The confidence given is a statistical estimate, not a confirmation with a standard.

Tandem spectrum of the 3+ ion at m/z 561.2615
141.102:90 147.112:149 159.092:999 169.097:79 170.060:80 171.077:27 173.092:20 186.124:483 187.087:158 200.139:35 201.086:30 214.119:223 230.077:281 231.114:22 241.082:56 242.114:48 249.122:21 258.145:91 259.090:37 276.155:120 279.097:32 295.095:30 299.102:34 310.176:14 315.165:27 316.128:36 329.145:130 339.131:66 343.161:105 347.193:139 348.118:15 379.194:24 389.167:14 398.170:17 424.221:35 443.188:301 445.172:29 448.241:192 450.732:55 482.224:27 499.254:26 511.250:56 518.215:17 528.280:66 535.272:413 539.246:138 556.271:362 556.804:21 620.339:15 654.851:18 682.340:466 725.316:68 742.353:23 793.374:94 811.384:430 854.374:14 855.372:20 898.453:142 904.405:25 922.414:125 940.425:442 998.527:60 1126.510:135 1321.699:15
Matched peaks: 147.112 y1; 159.092 immonium W; 173.092 int. TA; 186.124 a2; 201.086 int. AE; 214.119 b2; 230.077 int. DN; 241.082 int. EE-H2O; 258.145 y2-H2O; 259.090 int. EE; 276.155 y2; 316.128 int. WE; 329.145 b3; 343.161 int. DNI; 347.193 y3; 389.167 int. STAE; 443.188 b4; 445.172 int. WEE; 448.241 y4; 528.280 a5; 535.272 y5; 539.246 b5-NH3; 556.271 b5; 682.340 y6; 742.353 b6; 793.374 y7-H2O; 811.384 y7; 854.374 b7-NH3; 922.414 y8-H2O; 940.425 y8; 1126.510 y9
Matches:
- NVDNIWEEFSTAEK	almost certain
PTMs: none
Molecular formula: C74H108N18O27
Intensity explained: 81%
Bond coverage: 12 of 13

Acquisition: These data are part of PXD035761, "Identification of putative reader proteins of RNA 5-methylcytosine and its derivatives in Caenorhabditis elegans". The sample comes from Caenorhabditis elegans. Sample details: material: whole worm lysate, RNA bait pulldown; time: gravid adult; medium: NGM plates with E. coli HB101. The peptides result from digestion with trypsin. Instrument: Q Exactive. Note that fragments of known charge are reported as if singly charged.